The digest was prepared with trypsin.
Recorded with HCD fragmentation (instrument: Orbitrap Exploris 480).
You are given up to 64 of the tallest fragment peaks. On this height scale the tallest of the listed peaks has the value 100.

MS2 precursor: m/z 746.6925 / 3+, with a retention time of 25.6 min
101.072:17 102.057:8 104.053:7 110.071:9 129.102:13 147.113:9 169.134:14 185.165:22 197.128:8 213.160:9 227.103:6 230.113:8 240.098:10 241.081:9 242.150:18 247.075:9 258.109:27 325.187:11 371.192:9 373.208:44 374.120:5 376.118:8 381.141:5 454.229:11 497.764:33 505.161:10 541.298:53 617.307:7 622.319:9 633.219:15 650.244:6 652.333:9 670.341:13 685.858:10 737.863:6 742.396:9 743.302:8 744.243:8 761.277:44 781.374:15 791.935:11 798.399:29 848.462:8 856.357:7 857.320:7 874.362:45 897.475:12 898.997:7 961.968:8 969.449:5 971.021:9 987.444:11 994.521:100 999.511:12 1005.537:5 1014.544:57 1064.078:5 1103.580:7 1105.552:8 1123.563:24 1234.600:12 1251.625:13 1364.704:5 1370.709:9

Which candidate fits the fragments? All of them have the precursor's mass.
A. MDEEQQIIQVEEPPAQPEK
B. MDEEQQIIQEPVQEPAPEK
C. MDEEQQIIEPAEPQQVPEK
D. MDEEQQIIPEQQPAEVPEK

The answer is B.

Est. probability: 0.99
Marked peaks: 147.113 is y1; 373.208 is y3; 541.298 is y5; 670.341 is y6; 798.399 is y7; 897.475 is y8; 994.521 is y9; 497.764 is y9^2+; 1123.563 is y10; 1251.625 is y11; 1364.704 is y12; 247.075 is b2; 376.118 is b3; 505.161 is b4; 633.219 is b5; 761.277 is b6; 874.362 is b7; 987.444 is b8; 129.102 is y1-H2O; 652.333 is y6-H2O; 781.374 is y7-NH3; 1105.552 is y10-H2O; 1234.600 is y11-NH3; 617.307 is y11-H2O^2+; 856.357 is b7-H2O; 169.134 is int PV-CO; 197.128 is int PV; 227.103 is int EP; 230.113 is int EQ-CO; 240.098 is int EQ-H2O; 242.150 is int QI; 258.109 is int EQ; 325.187 is int PVQ; 371.192 is int IQE; 374.120 is int DEE; 454.229 is int QEPV; 622.319 is int PVQEPA; 101.072 is immonium Q; 102.057 is immonium E; 104.053 is immonium M